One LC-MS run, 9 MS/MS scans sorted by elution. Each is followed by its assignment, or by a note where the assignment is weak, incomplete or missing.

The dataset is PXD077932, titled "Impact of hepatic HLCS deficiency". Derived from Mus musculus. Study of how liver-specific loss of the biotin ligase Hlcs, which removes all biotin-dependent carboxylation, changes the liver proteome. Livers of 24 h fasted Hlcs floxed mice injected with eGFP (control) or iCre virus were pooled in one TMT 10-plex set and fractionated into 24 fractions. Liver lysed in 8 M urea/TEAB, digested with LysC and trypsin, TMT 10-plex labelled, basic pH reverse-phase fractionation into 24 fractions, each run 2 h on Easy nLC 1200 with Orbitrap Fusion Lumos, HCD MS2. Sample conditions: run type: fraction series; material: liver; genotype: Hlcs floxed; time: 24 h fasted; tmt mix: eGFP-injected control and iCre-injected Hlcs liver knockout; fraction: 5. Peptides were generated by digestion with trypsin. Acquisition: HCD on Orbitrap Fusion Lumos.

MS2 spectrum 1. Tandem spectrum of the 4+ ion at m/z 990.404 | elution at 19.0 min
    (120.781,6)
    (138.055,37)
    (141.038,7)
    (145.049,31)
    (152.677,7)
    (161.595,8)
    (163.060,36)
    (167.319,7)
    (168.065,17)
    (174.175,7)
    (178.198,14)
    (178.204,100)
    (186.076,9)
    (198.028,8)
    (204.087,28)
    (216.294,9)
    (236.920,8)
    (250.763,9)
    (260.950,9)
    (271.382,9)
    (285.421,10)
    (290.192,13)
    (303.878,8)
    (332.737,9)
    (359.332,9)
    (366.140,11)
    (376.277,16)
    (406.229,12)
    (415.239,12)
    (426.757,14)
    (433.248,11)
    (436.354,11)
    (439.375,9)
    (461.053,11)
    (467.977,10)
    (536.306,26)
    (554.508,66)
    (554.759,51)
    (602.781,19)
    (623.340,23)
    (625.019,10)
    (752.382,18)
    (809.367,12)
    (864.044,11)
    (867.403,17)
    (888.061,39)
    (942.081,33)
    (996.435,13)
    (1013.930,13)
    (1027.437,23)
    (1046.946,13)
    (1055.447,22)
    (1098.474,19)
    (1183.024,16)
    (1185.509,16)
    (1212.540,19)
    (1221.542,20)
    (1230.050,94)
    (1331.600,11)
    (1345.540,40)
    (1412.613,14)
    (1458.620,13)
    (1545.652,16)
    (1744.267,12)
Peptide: (tmt)-N(HexNAc2Hex8)ETHSIC(cam)SAC(cam)DESC(cam)K(tmt)
ID confidence: probable, 90%
Calculated monoisotopic mass: 3957.5836 Da
Identified fragments:
    (120.781,6) = ?
    (138.055,37) = oxonium HexNAc fragment
    (141.038,7) = ?
    (145.049,31) = ?
    (152.677,7) = ?
    (161.595,8) = ?
    (163.060,36) = ?
    (167.319,7) = ?
    (168.065,17) = oxonium HexNAc-2H2O
    (174.175,7) = ?
    (178.198,14) = ?
    (178.204,100) = ?
    (186.076,9) = oxonium HexNAc-H2O
    (198.028,8) = ?
    (204.087,28) = oxonium HexNAc
    (216.294,9) = ?
    (236.920,8) = ?
    (250.763,9) = ?
    (260.950,9) = ?
    (271.382,9) = ?
    (285.421,10) = ?
    (290.192,13) = ?
    (303.878,8) = ?
    (332.737,9) = ?
    (359.332,9) = ?
    (366.140,11) = oxonium HexHexNAc
    (376.277,16) = y1
    (406.229,12) = ?
    (415.239,12) = ?
    (426.757,14) = ?
    (433.248,11) = ?
    (436.354,11) = ?
    (439.375,9) = ?
    (461.053,11) = ?
    (467.977,10) = ?
    (536.306,26) = y2
    (554.508,66) = ?
    (554.759,51) = ?
    (602.781,19) = ?
    (623.340,23) = y3
    (625.019,10) = ?
    (752.382,18) = y4
    (809.367,12) = ?
    (864.044,11) = ?
    (867.403,17) = y5
    (888.061,39) = Y2^3+
    (942.081,33) = Y3^3+
    (996.435,13) = ?
    (1013.930,13) = ?
    (1027.437,23) = y6
    (1046.946,13) = ?
    (1055.447,22) = ?
    (1098.474,19) = y7
    (1183.024,16) = ?
    (1185.509,16) = y8
    (1212.540,19) = b9-17
    (1221.542,20) = ?
    (1230.050,94) = Y1^2+
    (1331.600,11) = Y2^2+
    (1345.540,40) = y9
    (1412.613,14) = Y3^2+
    (1458.620,13) = y10
    (1545.652,16) = y11
    (1744.267,12) = ?

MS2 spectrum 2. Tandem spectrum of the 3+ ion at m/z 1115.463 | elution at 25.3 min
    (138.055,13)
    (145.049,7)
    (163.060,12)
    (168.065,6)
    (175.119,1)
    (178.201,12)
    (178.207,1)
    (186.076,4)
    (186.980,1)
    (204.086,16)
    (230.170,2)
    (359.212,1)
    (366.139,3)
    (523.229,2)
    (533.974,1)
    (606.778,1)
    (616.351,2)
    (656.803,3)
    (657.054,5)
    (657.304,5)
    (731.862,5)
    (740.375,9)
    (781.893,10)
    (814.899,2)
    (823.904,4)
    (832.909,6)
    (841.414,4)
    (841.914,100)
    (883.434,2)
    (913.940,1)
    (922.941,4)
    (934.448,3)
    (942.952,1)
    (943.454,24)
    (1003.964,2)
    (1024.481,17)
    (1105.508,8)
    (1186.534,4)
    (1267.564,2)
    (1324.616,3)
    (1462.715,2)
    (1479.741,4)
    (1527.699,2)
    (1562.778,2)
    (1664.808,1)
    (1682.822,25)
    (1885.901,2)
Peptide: (tmt)-ESGIQN(HexNAc2Hex9)VSTC(cam)R
ID confidence: probable, 90%
Calculated monoisotopic mass: 3343.3692 Da
Identified fragments:
    (138.055,13) = oxonium HexNAc fragment
    (145.049,7) = ?
    (163.060,12) = ?
    (168.065,6) = oxonium HexNAc-2H2O
    (175.119,1) = y1
    (178.201,12) = ?
    (178.207,1) = ?
    (186.076,4) = oxonium HexNAc-H2O
    (186.980,1) = ?
    (204.086,16) = oxonium HexNAc
    (230.170,2) = whole tag
    (359.212,1) = b1
    (366.139,3) = oxonium HexHexNAc
    (523.229,2) = y4
    (533.974,1) = ?
    (606.778,1) = ?
    (616.351,2) = b4
    (656.803,3) = ?
    (657.054,5) = ?
    (657.304,5) = ?
    (731.862,5) = ?
    (740.375,9) = Y0^2+
    (781.893,10) = ?
    (814.899,2) = ?
    (823.904,4) = ?
    (832.909,6) = ?
    (841.414,4) = b6-17
    (841.914,100) = Y1^2+
    (883.434,2) = ?
    (913.940,1) = ?
    (922.941,4) = ?
    (934.448,3) = ?
    (942.952,1) = ?
    (943.454,24) = Y2^2+
    (1003.964,2) = ?
    (1024.481,17) = Y3^2+
    (1105.508,8) = Y4^2+
    (1186.534,4) = Y5^2+
    (1267.564,2) = ?
    (1324.616,3) = ?
    (1462.715,2) = ?
    (1479.741,4) = Y0
    (1527.699,2) = ?
    (1562.778,2) = ?
    (1664.808,1) = ?
    (1682.822,25) = Y1
    (1885.901,2) = Y2

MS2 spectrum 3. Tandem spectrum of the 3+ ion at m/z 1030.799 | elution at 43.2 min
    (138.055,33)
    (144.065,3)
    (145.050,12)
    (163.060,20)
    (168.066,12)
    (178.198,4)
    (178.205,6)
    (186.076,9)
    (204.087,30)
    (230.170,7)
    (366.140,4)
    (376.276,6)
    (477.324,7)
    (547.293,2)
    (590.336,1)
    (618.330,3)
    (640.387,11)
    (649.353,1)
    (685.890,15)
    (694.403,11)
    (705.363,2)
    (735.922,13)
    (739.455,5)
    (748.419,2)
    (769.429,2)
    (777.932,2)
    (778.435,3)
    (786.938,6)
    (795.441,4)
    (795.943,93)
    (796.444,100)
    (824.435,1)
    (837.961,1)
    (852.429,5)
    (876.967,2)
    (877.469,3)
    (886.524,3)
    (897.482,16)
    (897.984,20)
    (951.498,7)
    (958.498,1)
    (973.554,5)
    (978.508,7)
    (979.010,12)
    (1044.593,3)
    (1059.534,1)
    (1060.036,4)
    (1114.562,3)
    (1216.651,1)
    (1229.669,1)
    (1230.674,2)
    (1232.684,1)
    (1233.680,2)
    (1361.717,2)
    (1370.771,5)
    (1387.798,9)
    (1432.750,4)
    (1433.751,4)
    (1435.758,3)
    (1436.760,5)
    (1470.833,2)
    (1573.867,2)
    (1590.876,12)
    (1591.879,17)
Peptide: (tmt)-N(HexNAc2Hex8)ASFVYTK(tmt)
ID confidence: probable, 90%
Calculated monoisotopic mass: 3089.3726 Da
Identified fragments:
    (138.055,33) = oxonium HexNAc fragment
    (144.065,3) = oxonium HexNAc fragment
    (145.050,12) = ?
    (163.060,20) = ?
    (168.066,12) = oxonium HexNAc-2H2O
    (178.198,4) = ?
    (178.205,6) = ?
    (186.076,9) = oxonium HexNAc-H2O
    (204.087,30) = oxonium HexNAc
    (230.170,7) = whole tag
    (366.140,4) = oxonium HexHexNAc
    (376.276,6) = y1
    (477.324,7) = y2
    (547.293,2) = ?
    (590.336,1) = ?
    (618.330,3) = ?
    (640.387,11) = y3
    (649.353,1) = b4
    (685.890,15) = ?
    (694.403,11) = Y0^2+
    (705.363,2) = ?
    (735.922,13) = ?
    (739.455,5) = y4
    (748.419,2) = b5
    (769.429,2) = ?
    (777.932,2) = ?
    (778.435,3) = ?
    (786.938,6) = ?
    (795.441,4) = ?
    (795.943,93) = Y1^2+
    (796.444,100) = Y1^2+ iso1
    (824.435,1) = ?
    (837.961,1) = ?
    (852.429,5) = ?
    (876.967,2) = ?
    (877.469,3) = ?
    (886.524,3) = y5
    (897.482,16) = Y2^2+
    (897.984,20) = Y2^2+ iso1
    (951.498,7) = ?
    (958.498,1) = ?
    (973.554,5) = y6
    (978.508,7) = Y3^2+
    (979.010,12) = Y3^2+ iso1
    (1044.593,3) = y7
    (1059.534,1) = Y4^2+
    (1060.036,4) = ?
    (1114.562,3) = ?
    (1216.651,1) = ?
    (1229.669,1) = ?
    (1230.674,2) = ?
    (1232.684,1) = ?
    (1233.680,2) = ?
    (1361.717,2) = ?
    (1370.771,5) = ?
    (1387.798,9) = Y0
    (1432.750,4) = ?
    (1433.751,4) = ?
    (1435.758,3) = ?
    (1436.760,5) = ?
    (1470.833,2) = ?
    (1573.867,2) = ?
    (1590.876,12) = Y1
    (1591.879,17) = Y1 iso1

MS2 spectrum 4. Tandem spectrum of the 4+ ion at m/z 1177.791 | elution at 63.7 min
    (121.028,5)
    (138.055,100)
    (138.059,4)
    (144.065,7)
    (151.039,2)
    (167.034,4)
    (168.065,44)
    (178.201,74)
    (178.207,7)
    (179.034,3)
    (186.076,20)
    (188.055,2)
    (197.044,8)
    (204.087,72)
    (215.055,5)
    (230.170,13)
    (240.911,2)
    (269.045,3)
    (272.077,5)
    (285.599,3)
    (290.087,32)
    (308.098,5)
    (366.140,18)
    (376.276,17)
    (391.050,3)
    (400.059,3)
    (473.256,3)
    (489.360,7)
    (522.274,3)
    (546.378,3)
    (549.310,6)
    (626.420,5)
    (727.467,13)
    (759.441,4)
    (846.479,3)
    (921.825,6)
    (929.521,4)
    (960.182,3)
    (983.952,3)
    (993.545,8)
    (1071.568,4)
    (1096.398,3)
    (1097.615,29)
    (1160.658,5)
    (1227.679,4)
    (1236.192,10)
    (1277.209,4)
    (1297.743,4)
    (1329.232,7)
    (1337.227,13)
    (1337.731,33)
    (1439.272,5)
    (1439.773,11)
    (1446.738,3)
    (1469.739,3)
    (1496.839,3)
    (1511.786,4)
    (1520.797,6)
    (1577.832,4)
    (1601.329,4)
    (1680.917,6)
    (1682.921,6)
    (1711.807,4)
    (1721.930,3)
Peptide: no peptide assigned

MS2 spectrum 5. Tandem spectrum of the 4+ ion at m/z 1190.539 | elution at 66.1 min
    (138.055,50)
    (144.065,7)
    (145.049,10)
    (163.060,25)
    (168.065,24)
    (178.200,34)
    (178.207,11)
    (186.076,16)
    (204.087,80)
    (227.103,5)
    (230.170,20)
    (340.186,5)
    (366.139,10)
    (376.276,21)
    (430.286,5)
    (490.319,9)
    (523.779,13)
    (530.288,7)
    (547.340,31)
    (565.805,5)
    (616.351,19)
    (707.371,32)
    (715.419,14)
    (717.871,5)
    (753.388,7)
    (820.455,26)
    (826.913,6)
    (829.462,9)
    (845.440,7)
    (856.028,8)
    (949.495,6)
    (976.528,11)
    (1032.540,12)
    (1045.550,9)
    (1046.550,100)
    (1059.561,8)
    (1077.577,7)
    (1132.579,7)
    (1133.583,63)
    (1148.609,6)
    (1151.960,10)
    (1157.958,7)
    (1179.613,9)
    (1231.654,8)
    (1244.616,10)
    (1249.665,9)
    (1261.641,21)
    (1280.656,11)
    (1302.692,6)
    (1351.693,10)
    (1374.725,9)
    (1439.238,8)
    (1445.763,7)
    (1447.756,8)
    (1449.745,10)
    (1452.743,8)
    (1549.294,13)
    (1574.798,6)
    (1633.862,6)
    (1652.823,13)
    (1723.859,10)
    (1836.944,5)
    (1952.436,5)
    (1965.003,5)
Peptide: (tmt)-SLGEVN(HexNAc2Hex9)FTATAEALQSPELC(cam)GNK(tmt)
ID confidence: probable, 90%
Calculated monoisotopic mass: 4758.1239 Da
Identified fragments:
    (138.055,50) = oxonium HexNAc fragment
    (144.065,7) = oxonium HexNAc fragment
    (145.049,10) = ?
    (163.060,25) = ?
    (168.065,24) = oxonium HexNAc-2H2O
    (178.200,34) = ?
    (178.207,11) = ?
    (186.076,16) = oxonium HexNAc-H2O
    (204.087,80) = oxonium HexNAc
    (227.103,5) = int(PE)
    (230.170,20) = whole tag
    (340.186,5) = int(PEL)
    (366.139,10) = oxonium HexHexNAc
    (376.276,21) = y1
    (430.286,5) = b2
    (490.319,9) = y2
    (523.779,13) = y7^2+
    (530.288,7) = ?
    (547.340,31) = y3
    (565.805,5) = ?
    (616.351,19) = b4
    (707.371,32) = y4
    (715.419,14) = b5
    (717.871,5) = ?
    (753.388,7) = ?
    (820.455,26) = y5
    (826.913,6) = ?
    (829.462,9) = b6
    (845.440,7) = ?
    (856.028,8) = ?
    (949.495,6) = y6
    (976.528,11) = b7
    (1032.540,12) = ?
    (1045.550,9) = ?
    (1046.550,100) = y7
    (1059.561,8) = b8-18
    (1077.577,7) = b8
    (1132.579,7) = ?
    (1133.583,63) = y8
    (1148.609,6) = b9
    (1151.960,10) = ?
    (1157.958,7) = ?
    (1179.613,9) = ?
    (1231.654,8) = b10-18
    (1244.616,10) = y9-17
    (1249.665,9) = b10
    (1261.641,21) = y9
    (1280.656,11) = y22-18^2+
    (1302.692,6) = b11-18
    (1351.693,10) = ?
    (1374.725,9) = y10
    (1439.238,8) = ?
    (1445.763,7) = y11
    (1447.756,8) = Y0^2+
    (1449.745,10) = b12
    (1452.743,8) = ?
    (1549.294,13) = Y1^2+
    (1574.798,6) = y12
    (1633.862,6) = b14
    (1652.823,13) = ?
    (1723.859,10) = ?
    (1836.944,5) = ?
    (1952.436,5) = ?
    (1965.003,5) = ?

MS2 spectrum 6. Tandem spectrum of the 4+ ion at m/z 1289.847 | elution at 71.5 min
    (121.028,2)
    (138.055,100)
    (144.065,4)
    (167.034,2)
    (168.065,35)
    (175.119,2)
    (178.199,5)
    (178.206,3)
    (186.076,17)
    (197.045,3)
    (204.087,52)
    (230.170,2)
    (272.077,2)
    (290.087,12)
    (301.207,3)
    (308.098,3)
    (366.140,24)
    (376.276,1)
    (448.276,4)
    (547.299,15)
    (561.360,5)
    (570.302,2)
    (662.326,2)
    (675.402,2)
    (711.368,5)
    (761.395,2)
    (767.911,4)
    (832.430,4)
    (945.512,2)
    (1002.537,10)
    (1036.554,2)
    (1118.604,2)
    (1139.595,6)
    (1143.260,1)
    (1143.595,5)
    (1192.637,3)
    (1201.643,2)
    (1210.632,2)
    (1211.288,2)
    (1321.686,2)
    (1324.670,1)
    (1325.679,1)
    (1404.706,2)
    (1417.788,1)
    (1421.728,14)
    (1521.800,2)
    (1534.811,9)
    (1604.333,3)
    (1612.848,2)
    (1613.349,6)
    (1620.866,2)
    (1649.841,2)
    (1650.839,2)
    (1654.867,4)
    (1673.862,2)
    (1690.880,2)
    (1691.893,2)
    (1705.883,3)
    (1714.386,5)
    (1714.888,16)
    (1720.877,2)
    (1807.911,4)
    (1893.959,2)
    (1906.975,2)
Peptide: (tmt)-AFIN(HexNAc4Hex5NeuGc1)GTGVETVVSADLPNAHGLAVDWVSR as its M+2 isotope
ID confidence: probable, 90%
Calculated monoisotopic mass: 5153.3548 Da
Identified fragments:
    (121.028,2) = ?
    (138.055,100) = oxonium HexNAc fragment
    (144.065,4) = oxonium HexNAc fragment
    (167.034,2) = ?
    (168.065,35) = oxonium HexNAc-2H2O
    (175.119,2) = y1
    (178.199,5) = ?
    (178.206,3) = ?
    (186.076,17) = oxonium HexNAc-H2O
    (197.045,3) = ?
    (204.087,52) = oxonium HexNAc
    (230.170,2) = whole tag
    (272.077,2) = ?
    (290.087,12) = oxonium NeuGc-H2O
    (301.207,3) = b1
    (308.098,3) = oxonium NeuGc
    (366.140,24) = oxonium HexHexNAc
    (376.276,1) = ?
    (448.276,4) = b2
    (547.299,15) = y4
    (561.360,5) = b3
    (570.302,2) = y10^2+
    (662.326,2) = y5
    (675.402,2) = b4
    (711.368,5) = y13^2+
    (761.395,2) = y6
    (767.911,4) = y14^2+
    (832.430,4) = y7
    (945.512,2) = y8
    (1002.537,10) = y9
    (1036.554,2) = ?
    (1118.604,2) = b9
    (1139.595,6) = y10
    (1143.260,1) = Y1^3+
    (1143.595,5) = Y1^3+ iso1
    (1192.637,3) = ?
    (1201.643,2) = b10-18
    (1210.632,2) = y11
    (1211.288,2) = ?
    (1321.686,2) = ?
    (1324.670,1) = y12
    (1325.679,1) = y12 iso1
    (1404.706,2) = y13-17
    (1417.788,1) = b12
    (1421.728,14) = y13
    (1521.800,2) = ?
    (1534.811,9) = y14
    (1604.333,3) = ?
    (1612.848,2) = Y0^2+
    (1613.349,6) = Y0^2+ iso1
    (1620.866,2) = ?
    (1649.841,2) = y15
    (1650.839,2) = y15 iso1
    (1654.867,4) = ?
    (1673.862,2) = b15-17
    (1690.880,2) = b15
    (1691.893,2) = b15 iso1
    (1705.883,3) = ?
    (1714.386,5) = Y1^2+
    (1714.888,16) = Y1^2+ iso1
    (1720.877,2) = y16
    (1807.911,4) = y17
    (1893.959,2) = ?
    (1906.975,2) = y18

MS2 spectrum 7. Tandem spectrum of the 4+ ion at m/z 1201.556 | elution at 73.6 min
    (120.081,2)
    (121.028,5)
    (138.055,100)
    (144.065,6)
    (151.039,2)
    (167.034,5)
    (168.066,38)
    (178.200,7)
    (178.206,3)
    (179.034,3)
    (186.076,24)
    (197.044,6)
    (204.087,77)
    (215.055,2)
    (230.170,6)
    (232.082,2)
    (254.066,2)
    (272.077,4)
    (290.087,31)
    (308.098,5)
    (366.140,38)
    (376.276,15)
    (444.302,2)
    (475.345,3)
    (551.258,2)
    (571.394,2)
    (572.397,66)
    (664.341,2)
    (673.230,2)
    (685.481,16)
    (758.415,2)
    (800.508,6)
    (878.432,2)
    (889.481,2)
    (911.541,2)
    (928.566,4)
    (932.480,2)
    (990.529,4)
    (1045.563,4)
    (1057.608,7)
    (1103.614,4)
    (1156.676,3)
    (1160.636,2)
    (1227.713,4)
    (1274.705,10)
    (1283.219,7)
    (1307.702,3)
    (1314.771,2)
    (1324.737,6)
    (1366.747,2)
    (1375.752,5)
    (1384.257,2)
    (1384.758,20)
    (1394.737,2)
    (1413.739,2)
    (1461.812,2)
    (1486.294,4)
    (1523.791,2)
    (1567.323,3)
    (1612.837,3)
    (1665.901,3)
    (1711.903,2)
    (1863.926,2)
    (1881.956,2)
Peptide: (tmt)-LTN(HexNAc4Hex5NeuGc2)QTLGFSFAVEQDIPVK(tmt) as its M+1 isotope
ID confidence: probable, 90%
Calculated monoisotopic mass: 4801.1879 Da
Identified fragments:
    (120.081,2) = immonium F
    (121.028,5) = ?
    (138.055,100) = oxonium HexNAc fragment
    (144.065,6) = oxonium HexNAc fragment
    (151.039,2) = ?
    (167.034,5) = ?
    (168.066,38) = oxonium HexNAc-2H2O
    (178.200,7) = ?
    (178.206,3) = ?
    (179.034,3) = ?
    (186.076,24) = oxonium HexNAc-H2O
    (197.044,6) = ?
    (204.087,77) = oxonium HexNAc
    (215.055,2) = ?
    (230.170,6) = whole tag
    (232.082,2) = ?
    (254.066,2) = ?
    (272.077,4) = ?
    (290.087,31) = oxonium NeuGc-H2O
    (308.098,5) = oxonium NeuGc
    (366.140,38) = oxonium HexHexNAc
    (376.276,15) = y1
    (444.302,2) = b2
    (475.345,3) = y2
    (551.258,2) = ?
    (571.394,2) = ?
    (572.397,66) = y3
    (664.341,2) = ?
    (673.230,2) = ?
    (685.481,16) = y4
    (758.415,2) = ?
    (800.508,6) = y5
    (878.432,2) = ?
    (889.481,2) = ?
    (911.541,2) = y6-17
    (928.566,4) = y6
    (932.480,2) = ?
    (990.529,4) = ?
    (1045.563,4) = ?
    (1057.608,7) = y7
    (1103.614,4) = ?
    (1156.676,3) = y8
    (1160.636,2) = ?
    (1227.713,4) = y9
    (1274.705,10) = ?
    (1283.219,7) = Y0^2+
    (1307.702,3) = ?
    (1314.771,2) = ?
    (1324.737,6) = ?
    (1366.747,2) = ?
    (1375.752,5) = ?
    (1384.257,2) = ?
    (1384.758,20) = Y1^2+
    (1394.737,2) = ?
    (1413.739,2) = ?
    (1461.812,2) = y11
    (1486.294,4) = Y2^2+
    (1523.791,2) = ?
    (1567.323,3) = Y3^2+
    (1612.837,3) = ?
    (1665.901,3) = y13
    (1711.903,2) = ?
    (1863.926,2) = b15-17
    (1881.956,2) = ?

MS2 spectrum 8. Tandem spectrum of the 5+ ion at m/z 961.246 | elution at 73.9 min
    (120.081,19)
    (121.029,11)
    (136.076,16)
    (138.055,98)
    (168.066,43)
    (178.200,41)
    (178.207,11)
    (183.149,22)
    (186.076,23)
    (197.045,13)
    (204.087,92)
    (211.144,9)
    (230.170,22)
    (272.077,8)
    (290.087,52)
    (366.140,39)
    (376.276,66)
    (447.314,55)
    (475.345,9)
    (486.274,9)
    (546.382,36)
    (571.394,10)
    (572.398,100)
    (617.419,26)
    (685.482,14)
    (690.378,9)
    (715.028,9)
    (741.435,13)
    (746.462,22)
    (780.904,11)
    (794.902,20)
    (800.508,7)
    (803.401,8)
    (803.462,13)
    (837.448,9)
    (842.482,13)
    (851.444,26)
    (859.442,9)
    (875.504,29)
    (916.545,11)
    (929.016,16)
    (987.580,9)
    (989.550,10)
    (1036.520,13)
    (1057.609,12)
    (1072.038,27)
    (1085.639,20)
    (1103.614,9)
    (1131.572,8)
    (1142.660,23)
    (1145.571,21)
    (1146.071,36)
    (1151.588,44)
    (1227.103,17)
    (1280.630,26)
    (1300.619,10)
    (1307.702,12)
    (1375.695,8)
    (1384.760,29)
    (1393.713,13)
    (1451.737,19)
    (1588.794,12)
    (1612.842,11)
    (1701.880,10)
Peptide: no reliable match

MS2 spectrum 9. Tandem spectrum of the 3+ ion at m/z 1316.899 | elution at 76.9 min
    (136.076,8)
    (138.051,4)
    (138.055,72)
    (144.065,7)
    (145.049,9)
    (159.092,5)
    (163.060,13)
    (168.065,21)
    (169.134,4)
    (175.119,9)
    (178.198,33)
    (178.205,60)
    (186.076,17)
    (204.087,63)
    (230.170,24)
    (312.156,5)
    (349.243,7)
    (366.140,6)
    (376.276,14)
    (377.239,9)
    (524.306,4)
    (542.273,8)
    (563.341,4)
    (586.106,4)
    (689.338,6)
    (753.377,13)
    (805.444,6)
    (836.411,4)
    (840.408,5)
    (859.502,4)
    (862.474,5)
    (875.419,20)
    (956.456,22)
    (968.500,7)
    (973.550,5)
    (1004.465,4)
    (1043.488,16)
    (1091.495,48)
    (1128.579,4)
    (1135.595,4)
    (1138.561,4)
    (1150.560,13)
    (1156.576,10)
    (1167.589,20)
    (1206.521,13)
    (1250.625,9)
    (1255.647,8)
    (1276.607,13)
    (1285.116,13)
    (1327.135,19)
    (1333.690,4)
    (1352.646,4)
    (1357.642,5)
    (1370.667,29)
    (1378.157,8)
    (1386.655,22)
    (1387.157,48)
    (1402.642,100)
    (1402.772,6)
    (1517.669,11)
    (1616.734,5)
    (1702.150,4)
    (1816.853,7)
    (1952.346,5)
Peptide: (tmt)-FFN(HexNAc2Hex6)DSIVDPVDSEWFGFYR as its M+1 isotope
ID confidence: probable, 90%
Calculated monoisotopic mass: 3946.6921 Da
Identified fragments:
    (136.076,8) = immonium Y
    (138.051,4) = ?
    (138.055,72) = oxonium HexNAc fragment
    (144.065,7) = oxonium HexNAc fragment
    (145.049,9) = ?
    (159.092,5) = immonium W
    (163.060,13) = ?
    (168.065,21) = oxonium HexNAc-2H2O
    (169.134,4) = ?
    (175.119,9) = y1
    (178.198,33) = ?
    (178.205,60) = ?
    (186.076,17) = oxonium HexNAc-H2O
    (204.087,63) = oxonium HexNAc
    (230.170,24) = whole tag
    (312.156,5) = int(VDP)
    (349.243,7) = a1
    (366.140,6) = oxonium HexHexNAc
    (376.276,14) = ?
    (377.239,9) = b1
    (524.306,4) = b2
    (542.273,8) = y4
    (563.341,4) = ?
    (586.106,4) = ?
    (689.338,6) = y5
    (753.377,13) = b4
    (805.444,6) = ?
    (836.411,4) = ?
    (840.408,5) = b5
    (859.502,4) = ?
    (862.474,5) = ?
    (875.419,20) = y6
    (956.456,22) = ?
    (968.500,7) = ?
    (973.550,5) = ?
    (1004.465,4) = y7
    (1043.488,16) = ?
    (1091.495,48) = y8
    (1128.579,4) = ?
    (1135.595,4) = ?
    (1138.561,4) = ?
    (1150.560,13) = b8-17
    (1156.576,10) = ?
    (1167.589,20) = b8
    (1206.521,13) = y9
    (1250.625,9) = ?
    (1255.647,8) = ?
    (1276.607,13) = ?
    (1285.116,13) = Y0^2+
    (1327.135,19) = ?
    (1333.690,4) = ?
    (1352.646,4) = ?
    (1357.642,5) = ?
    (1370.667,29) = ?
    (1378.157,8) = ?
    (1386.655,22) = Y1^2+
    (1387.157,48) = Y1^2+ iso1
    (1402.642,100) = y11
    (1402.772,6) = ?
    (1517.669,11) = y12
    (1616.734,5) = y13
    (1702.150,4) = ?
    (1816.853,7) = y15
    (1952.346,5) = ?